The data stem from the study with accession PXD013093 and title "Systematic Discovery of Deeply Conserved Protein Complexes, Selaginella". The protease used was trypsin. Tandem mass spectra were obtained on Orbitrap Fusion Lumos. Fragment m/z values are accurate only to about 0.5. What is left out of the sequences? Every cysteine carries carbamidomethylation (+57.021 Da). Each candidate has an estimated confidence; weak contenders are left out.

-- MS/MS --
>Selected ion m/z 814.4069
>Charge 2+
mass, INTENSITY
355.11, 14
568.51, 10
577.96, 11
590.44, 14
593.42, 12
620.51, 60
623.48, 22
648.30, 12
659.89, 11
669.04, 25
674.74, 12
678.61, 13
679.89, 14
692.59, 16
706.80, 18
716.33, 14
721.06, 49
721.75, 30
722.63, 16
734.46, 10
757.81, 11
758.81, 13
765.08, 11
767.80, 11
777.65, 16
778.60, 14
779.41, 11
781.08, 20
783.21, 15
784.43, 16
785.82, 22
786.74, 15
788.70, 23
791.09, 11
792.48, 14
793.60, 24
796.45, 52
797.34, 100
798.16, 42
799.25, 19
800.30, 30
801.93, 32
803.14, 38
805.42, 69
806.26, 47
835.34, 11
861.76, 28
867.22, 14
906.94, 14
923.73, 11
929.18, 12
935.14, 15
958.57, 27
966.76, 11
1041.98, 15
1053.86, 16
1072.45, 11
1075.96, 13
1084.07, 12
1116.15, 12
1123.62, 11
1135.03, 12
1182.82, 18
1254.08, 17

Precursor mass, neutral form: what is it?
Applying (m/z − 1.00728) × 2 yields 1626.799 Da.

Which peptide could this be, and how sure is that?
1. LNM(+15.99)AEFEALVAEFK	confident, 99%

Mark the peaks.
{"y5": 593.42, "y6": 706.80, "y7": 777.65, "y8": 906.94, "y9": 1053.86, "y10": 1182.82, "y11": 1254.08, "b10": 1135.03, "precursor-H2O++": 805.42}

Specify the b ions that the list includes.
b10.

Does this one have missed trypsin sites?
Zero.

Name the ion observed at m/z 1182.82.
m/z 1182.82 is identified as y10, representing the last 10 residues (EFEALVAEFK), charge 1+.

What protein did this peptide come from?
magnesium-protoporphyrin IX monomethyl ester (oxidative) cyclase (SELMODRAFT_89989, D8RAZ0), residues 46 to 59.